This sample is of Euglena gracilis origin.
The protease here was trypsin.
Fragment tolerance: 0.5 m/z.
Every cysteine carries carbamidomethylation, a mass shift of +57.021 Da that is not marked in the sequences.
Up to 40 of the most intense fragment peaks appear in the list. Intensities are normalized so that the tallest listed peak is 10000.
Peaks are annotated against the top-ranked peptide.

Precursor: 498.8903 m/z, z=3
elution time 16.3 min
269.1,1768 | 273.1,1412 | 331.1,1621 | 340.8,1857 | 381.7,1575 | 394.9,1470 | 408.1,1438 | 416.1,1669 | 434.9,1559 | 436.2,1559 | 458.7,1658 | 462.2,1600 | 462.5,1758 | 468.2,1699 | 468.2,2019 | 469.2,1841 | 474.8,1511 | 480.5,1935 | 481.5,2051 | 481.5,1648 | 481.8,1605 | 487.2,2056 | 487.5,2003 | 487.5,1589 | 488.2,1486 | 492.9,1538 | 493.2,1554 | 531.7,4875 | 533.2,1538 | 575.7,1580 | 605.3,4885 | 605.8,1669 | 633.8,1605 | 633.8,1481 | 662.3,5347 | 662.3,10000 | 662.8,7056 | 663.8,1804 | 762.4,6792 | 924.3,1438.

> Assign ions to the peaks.
462.2 [y4], 762.4 [y7 +DKG], 381.7 [y7^2+], 474.8 [y8^2+ +W], 531.7 [y9^2+ +N], 605.3 [y10^2+ +F], 633.8 [y11^2+ +G], 662.3 [y12^2+ +G], 273.1 [y2-NH3], 269.1 [b4-NH3], 493.2 [p-H2O^3+]

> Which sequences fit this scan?
1. GNGGFNWDKGTADR - high